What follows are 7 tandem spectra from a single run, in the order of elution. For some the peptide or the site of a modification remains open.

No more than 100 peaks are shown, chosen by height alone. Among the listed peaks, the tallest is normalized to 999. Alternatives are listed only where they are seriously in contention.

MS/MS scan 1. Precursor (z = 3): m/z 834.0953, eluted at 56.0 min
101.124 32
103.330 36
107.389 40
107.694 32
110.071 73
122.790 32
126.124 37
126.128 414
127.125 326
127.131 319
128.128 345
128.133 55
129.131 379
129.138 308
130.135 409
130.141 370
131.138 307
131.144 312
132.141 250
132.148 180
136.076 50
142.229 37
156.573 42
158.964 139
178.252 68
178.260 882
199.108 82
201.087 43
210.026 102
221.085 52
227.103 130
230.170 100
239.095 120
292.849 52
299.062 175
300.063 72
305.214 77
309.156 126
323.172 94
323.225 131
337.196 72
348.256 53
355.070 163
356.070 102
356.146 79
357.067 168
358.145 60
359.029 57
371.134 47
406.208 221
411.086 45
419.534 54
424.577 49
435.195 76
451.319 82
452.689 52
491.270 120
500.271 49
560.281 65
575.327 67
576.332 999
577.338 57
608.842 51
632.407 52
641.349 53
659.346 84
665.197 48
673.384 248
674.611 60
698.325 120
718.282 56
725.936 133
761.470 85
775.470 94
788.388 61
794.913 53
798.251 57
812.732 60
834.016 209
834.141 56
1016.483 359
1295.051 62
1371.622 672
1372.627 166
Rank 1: (tmtpro)-VGDPP(ox)QTLPEEPMEVQGAER via the M+1 peak
Confidence in the match: about even, 45%
Also possible: none in contention
Fragment ions: 560.281 y5, 659.346 y6, 788.388 y7, 1016.483 y9, 1371.622 y12, 576.332 b3, 673.384 b4, 356.146 internal-PEE, 358.145 internal-EPM, 305.214 tag ion, 126.124 tag reporter, 126.128 tag reporter, 127.125 tag reporter, 127.131 tag reporter, 128.128 tag reporter, 128.133 tag reporter, 129.131 tag reporter, 129.138 tag reporter, 130.135 tag reporter, 130.141 tag reporter, 131.138 tag reporter, 131.144 tag reporter, 132.141 tag reporter, 132.148 tag reporter, 577.338 b3 isotope, 1372.627 y12 isotope

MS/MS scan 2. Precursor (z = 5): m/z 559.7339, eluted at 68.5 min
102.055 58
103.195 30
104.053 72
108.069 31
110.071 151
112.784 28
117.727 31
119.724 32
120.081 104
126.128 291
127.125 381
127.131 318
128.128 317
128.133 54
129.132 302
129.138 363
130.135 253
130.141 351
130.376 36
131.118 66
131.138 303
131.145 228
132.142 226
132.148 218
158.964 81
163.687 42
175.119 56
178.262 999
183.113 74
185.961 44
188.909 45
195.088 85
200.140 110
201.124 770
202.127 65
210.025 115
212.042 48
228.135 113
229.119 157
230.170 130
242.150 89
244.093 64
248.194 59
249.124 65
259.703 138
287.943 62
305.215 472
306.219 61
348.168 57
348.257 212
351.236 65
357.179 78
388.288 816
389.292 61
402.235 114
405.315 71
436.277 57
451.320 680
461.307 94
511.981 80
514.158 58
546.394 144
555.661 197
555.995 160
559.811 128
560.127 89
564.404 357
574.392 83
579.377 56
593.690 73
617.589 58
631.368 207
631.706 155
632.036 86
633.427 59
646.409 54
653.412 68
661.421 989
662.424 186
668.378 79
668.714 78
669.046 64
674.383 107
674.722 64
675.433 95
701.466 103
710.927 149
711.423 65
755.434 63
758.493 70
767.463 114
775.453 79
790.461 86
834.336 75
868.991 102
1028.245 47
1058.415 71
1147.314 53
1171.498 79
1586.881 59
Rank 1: DLK(tmtpro)LENLMLDK(tmtpro)DGHIK(tmtpro)
Confidence in the match: highly likely, 95%
Also possible: none in contention
Modified residues: a TMTpro tag on K3, a TMTpro tag on K11 and a TMTpro tag on K16
Error: +3.1 ppm
Order taken from the database: D1-L2, E5-L7, K11-D12
Fragment ions: 451.320 y1, 564.404 y2, 701.466 y3, 351.236 y3^2+, 758.493 y4, 653.412 y6^2+, 710.927 y7^2+, 767.463 y8^2+, 511.981 y8^3+, 555.661 y9^3+, 674.383 y12^3+, 229.119 b2, 661.421 b3, 631.368 b8^2+, 546.394 y2-H2O, 201.124 a2, 633.427 a3, 195.088 internal-GH, 200.140 internal-NL-CO, 228.135 internal-NL, 244.093 internal-EN, 357.179 internal-LEN, 675.433 internal-K(tmtpro)LE, 102.055 imm E, 104.053 imm M, 110.071 imm H, 305.215 tag ion, 126.128 tag reporter, 127.125 tag reporter, 127.131 tag reporter, 128.128 tag reporter, 128.133 tag reporter, 129.132 tag reporter, 129.138 tag reporter, 130.135 tag reporter, 130.141 tag reporter, 131.138 tag reporter, 131.145 tag reporter, 132.142 tag reporter, 132.148 tag reporter, 202.127 a2 isotope, 306.219 tag ion isotope, 555.995 y9^3+ isotope, 662.424 b3 isotope, 674.722 y12^3+ isotope, 711.423 y7^2+ isotope

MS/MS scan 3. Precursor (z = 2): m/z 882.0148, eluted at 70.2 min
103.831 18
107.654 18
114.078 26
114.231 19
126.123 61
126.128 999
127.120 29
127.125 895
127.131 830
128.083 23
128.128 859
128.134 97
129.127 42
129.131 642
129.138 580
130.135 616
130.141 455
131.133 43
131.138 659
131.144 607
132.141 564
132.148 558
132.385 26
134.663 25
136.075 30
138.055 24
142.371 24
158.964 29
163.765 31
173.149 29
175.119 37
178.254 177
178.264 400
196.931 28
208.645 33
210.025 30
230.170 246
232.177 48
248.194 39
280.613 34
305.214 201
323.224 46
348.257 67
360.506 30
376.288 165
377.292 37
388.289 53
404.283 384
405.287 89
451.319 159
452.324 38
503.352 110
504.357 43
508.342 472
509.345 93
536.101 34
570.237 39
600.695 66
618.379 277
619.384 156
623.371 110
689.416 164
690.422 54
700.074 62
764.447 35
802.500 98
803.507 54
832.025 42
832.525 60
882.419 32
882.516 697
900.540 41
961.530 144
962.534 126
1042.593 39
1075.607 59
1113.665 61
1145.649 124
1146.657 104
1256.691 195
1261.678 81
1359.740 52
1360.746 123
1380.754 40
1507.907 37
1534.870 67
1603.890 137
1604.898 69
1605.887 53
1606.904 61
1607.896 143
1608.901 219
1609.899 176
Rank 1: (tmtpro)-VVDALGN(-nh3)AIDGK(tmtpro)
Confidence in the match: more likely than not, 70%
Also possible: none in contention
Fragment ions: 451.319 y1, 508.342 y2, 623.371 y3, 961.530 y7, 1145.649 y9, 1359.740 y11, 404.283 b1, 503.352 b2, 618.379 b3, 689.416 b4, 802.500 b5, 376.288 a1, 305.214 tag ion, 126.123 tag reporter, 126.128 tag reporter, 127.120 tag reporter, 127.125 tag reporter, 127.131 tag reporter, 128.128 tag reporter, 128.134 tag reporter, 129.127 tag reporter, 129.131 tag reporter, 129.138 tag reporter, 130.135 tag reporter, 130.141 tag reporter, 131.133 tag reporter, 131.138 tag reporter, 131.144 tag reporter, 132.141 tag reporter, 132.148 tag reporter, 377.292 a1 isotope, 405.287 b1 isotope, 452.324 y1 isotope, 504.357 b2 isotope, 509.345 y2 isotope, 619.384 b3 isotope, 690.422 b4 isotope, 803.507 b5 isotope, 962.534 y7 isotope, 1146.657 y9 isotope

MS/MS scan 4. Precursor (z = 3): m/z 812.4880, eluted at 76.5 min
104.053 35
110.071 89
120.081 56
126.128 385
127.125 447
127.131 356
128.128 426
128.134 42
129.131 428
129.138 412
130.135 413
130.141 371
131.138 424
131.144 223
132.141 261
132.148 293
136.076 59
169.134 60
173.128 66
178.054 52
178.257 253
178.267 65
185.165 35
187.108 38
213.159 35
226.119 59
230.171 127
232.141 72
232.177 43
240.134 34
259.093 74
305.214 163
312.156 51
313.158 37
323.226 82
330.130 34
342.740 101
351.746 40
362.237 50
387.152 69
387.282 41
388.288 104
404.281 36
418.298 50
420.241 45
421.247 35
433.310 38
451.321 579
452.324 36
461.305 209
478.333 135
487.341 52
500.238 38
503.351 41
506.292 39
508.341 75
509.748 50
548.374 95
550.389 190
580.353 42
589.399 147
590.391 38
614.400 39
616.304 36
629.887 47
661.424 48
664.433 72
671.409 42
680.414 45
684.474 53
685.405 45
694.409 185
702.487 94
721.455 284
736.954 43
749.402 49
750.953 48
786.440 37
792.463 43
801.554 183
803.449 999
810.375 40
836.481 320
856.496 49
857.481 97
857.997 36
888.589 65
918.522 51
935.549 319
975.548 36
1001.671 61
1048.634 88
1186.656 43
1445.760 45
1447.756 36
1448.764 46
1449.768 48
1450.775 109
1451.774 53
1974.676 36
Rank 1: GVK(tmtpro)LVSIGAEEIVDGNVK(tmtpro)
Confidence in the match: almost certain, 99%
Also possible: none in contention
Modified residues: a TMTpro tag on K3 and a TMTpro tag on K18
Error: +5.3 ppm
Order taken from the database: G1-K3, G8-E10
Fragment ions: 451.321 y1, 550.389 y2, 664.433 y3, 721.455 y4, 836.481 y5, 935.549 y6, 1048.634 y7, 589.399 b3, 702.487 b4, 351.746 b4^2+, 801.554 b5, 888.589 b6, 1001.671 b7, 629.887 b10^2+, 694.409 b11^2+, 750.953 b12^2+, 857.997 b14^2+, 433.310 y1-H2O, 918.522 y6-NH3, 684.474 b4-H2O, 342.740 b4-H2O^2+, 685.405 b11-H2O^2+, 330.130 internal-AEE, 387.152 internal-GAEE, 305.214 tag ion, 126.128 tag reporter, 127.125 tag reporter, 127.131 tag reporter, 128.128 tag reporter, 128.134 tag reporter, 129.131 tag reporter, 129.138 tag reporter, 130.135 tag reporter, 130.141 tag reporter, 131.138 tag reporter, 131.144 tag reporter, 132.141 tag reporter, 132.148 tag reporter, 452.324 y1 isotope

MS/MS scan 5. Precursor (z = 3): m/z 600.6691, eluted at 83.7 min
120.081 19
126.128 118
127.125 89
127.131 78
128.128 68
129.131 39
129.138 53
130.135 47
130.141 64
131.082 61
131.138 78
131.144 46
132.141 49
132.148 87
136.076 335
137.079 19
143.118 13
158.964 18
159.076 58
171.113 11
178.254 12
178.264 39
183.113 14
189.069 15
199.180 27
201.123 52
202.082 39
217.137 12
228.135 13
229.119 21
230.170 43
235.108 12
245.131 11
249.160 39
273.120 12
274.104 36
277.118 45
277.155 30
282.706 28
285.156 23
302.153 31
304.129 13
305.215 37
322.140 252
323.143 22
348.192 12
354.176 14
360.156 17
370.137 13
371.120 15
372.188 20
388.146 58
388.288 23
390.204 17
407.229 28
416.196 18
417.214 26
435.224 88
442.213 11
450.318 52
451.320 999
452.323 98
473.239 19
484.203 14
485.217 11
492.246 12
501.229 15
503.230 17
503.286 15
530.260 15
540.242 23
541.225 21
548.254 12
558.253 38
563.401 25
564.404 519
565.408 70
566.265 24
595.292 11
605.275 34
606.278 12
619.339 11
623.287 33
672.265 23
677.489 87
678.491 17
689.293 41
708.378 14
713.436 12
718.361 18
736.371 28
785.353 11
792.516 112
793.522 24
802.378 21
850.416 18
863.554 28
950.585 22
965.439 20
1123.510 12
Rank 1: SAYLMGLNSADLLK(tmtpro)
Confidence in the match: almost certain, 99%
Also possible: none in contention
Modified residues: a TMTpro tag on K14
Error: +1.7 ppm
Order taken from the database: S1-A2
Fragment ions: 451.320 y1, 564.404 y2, 282.706 y2^2+, 677.489 y3, 792.516 y4, 863.554 y5, 950.585 y6, 159.076 b2, 322.140 b3, 435.224 b4, 566.265 b5, 623.287 b6, 736.371 b7, 850.416 b8, 1123.510 b11, 304.129 b3-H2O, 417.214 b4-H2O, 548.254 b5-H2O, 605.275 b6-H2O, 718.361 b7-H2O, 407.229 a4, 595.292 a6, 708.378 a7, 143.118 internal-GL-CO, 171.113 internal-GL, 189.069 internal-MG, 201.123 internal-DL-CO, 202.082 internal-NS, 217.137 internal-LM-CO, 228.135 internal-LN, 229.119 internal-DL, 235.108 internal-AY, 245.131 internal-LM, 249.160 internal-YL-CO, 273.120 internal-NSA, 274.104 internal-SAD, 277.155 internal-YL, 285.156 internal-GLN, 302.153 internal-LMG, 348.192 internal-AYL, 372.188 internal-GLNS, 388.146 internal-NSAD, 416.196 internal-MGLN, 136.076 imm Y, 305.215 tag ion, 126.128 tag reporter, 127.125 tag reporter, 127.131 tag reporter, 128.128 tag reporter, 129.131 tag reporter, 129.138 tag reporter, 130.135 tag reporter, 130.141 tag reporter, 131.138 tag reporter, 131.144 tag reporter, 132.141 tag reporter, 132.148 tag reporter, 137.079 imm Y isotope, 323.143 b3 isotope, 452.323 y1 isotope, 565.408 y2 isotope, 606.278 b6-H2O isotope, 678.491 y3 isotope, 793.522 y4 isotope

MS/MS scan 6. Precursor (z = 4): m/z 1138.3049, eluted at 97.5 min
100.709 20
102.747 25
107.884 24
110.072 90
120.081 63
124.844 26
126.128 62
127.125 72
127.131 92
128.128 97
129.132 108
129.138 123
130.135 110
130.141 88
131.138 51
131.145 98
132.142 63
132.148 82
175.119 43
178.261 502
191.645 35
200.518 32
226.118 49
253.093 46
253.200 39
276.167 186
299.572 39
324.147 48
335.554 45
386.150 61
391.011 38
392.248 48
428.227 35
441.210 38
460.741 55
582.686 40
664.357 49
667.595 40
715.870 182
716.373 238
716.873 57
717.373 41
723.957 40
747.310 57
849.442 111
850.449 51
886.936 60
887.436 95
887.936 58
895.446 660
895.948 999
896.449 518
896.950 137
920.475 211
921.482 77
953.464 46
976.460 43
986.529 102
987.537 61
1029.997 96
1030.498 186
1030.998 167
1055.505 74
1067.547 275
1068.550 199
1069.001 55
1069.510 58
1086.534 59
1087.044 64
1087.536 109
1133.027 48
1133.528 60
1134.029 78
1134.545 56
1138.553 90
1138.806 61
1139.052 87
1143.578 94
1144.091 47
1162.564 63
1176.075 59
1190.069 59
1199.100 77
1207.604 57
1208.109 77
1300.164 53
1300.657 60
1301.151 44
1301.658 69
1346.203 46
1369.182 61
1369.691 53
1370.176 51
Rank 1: (tmtpro)-SNTGGQAFPQC(cam)VFDHWQILPGDPFDNSSRPSQVVAETR via the M+1 peak
Confidence in the match: about even, 45%
Also possible: (tmtpro)-SNTGGQAFPQC(cam)VFDHWQILPGDPFDN(deam)SSRPSQVVAETR - less likely, 15%; (tmtpro)-SNTGGQAFPQC(cam)VFDHWQ(deam)ILPGDPFDNSSRPSQVVAETR - less likely, 10%
Fragment ions for the leading candidate: 175.119 y1, 276.167 y2, 986.529 y9, 715.870 y13^2+, 895.446 y16^2+, 1029.997 y19^2+, 1086.534 y20^2+, 1300.164 y23^2+, 392.248 b1, 664.357 b4, 849.442 b6, 920.475 b7, 1067.547 b8, 1069.001 b16^2+, 1133.027 b17^2+, 886.936 y16-NH3^2+, 386.150 internal-PQC(cam), 428.227 internal-WQI, 747.310 internal-PQC(cam)VFD, 110.072 imm H, 120.081 imm F, 126.128 tag reporter, 127.125 tag reporter, 127.131 tag reporter, 128.128 tag reporter, 129.132 tag reporter, 129.138 tag reporter, 130.135 tag reporter, 130.141 tag reporter, 131.138 tag reporter, 131.145 tag reporter, 132.142 tag reporter, 132.148 tag reporter, 716.373 y13^2+ isotope, 716.873 y13^2+ 2nd isotope, 717.373 y13^2+ 3rd isotope, 850.449 b6 isotope, 887.436 y16-NH3^2+ isotope, 887.936 y16-NH3^2+ 2nd isotope, 895.948 y16^2+ isotope, 896.449 y16^2+ 2nd isotope, 896.950 y16^2+ 3rd isotope, 921.482 b7 isotope, 987.537 y9 isotope, 1030.498 y19^2+ isotope, 1030.998 y19^2+ 2nd isotope, 1068.550 b8 isotope, 1069.510 b16^2+ isotope, 1087.044 y20^2+ isotope, 1087.536 y20^2+ 2nd isotope, 1133.528 b17^2+ isotope, 1134.029 b17^2+ 2nd isotope, 1300.657 y23^2+ isotope, 1301.151 y23^2+ 2nd isotope, 1301.658 y23^2+ 3rd isotope

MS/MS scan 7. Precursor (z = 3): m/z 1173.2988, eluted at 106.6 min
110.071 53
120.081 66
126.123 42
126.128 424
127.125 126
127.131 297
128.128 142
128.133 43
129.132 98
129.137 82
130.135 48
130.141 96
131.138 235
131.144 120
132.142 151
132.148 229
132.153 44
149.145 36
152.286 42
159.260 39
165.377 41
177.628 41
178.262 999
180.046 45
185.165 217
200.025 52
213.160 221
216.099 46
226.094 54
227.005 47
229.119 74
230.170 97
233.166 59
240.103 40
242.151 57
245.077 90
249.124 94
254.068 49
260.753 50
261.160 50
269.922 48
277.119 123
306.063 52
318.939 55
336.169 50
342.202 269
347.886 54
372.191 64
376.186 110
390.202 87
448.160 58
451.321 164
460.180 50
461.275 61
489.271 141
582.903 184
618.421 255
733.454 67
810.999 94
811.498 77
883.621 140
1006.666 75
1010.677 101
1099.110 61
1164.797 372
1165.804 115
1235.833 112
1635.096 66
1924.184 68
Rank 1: IVEFLQSFDEITAMTGDGVNDAPALK(tmtpro)K(tmtpro)
Confidence in the match: highly likely, 90%
Also possible: none in contention
Modified residues: a TMTpro tag on K26 and a TMTpro tag on K27
Error: +2.1 ppm
Order taken from the database: I1-V2, L5-I11, T12-D17, G18-D21, P23-L25
Fragment ions: 451.321 y1, 883.621 y2, 1164.797 y5, 582.903 y5^2+, 1235.833 y6, 618.421 y6^2+, 810.999 y10^2+, 1099.110 y16^2+, 213.160 b2, 342.202 b3, 489.271 b4, 185.165 a2, 461.275 a4, 216.099 internal-QS, 229.119 internal-VE, 233.166 internal-FL-CO, 242.151 internal-LQ, 245.077 internal-DE, 249.124 internal-EF-CO, 261.160 internal-FL, 277.119 internal-EF, 372.191 internal-EFL-H2O, 376.186 internal-VEF, 390.202 internal-EFL, 120.081 imm F, 126.123 tag reporter, 126.128 tag reporter, 127.125 tag reporter, 127.131 tag reporter, 128.128 tag reporter, 128.133 tag reporter, 129.132 tag reporter, 129.137 tag reporter, 130.135 tag reporter, 130.141 tag reporter, 131.138 tag reporter, 131.144 tag reporter, 132.142 tag reporter, 132.148 tag reporter, 132.153 tag reporter, 811.498 y10^2+ isotope, 1165.804 y5 isotope

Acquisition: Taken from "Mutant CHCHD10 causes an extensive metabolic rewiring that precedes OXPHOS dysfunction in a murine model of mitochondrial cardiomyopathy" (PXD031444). Organism of origin: Mus musculus. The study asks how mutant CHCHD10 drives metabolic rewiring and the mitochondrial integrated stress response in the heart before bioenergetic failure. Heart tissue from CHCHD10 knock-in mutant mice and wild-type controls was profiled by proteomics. Sample conditions: material: heart. Protease used: trypsin. Data were collected with HCD fragmentation on Orbitrap Fusion Lumos.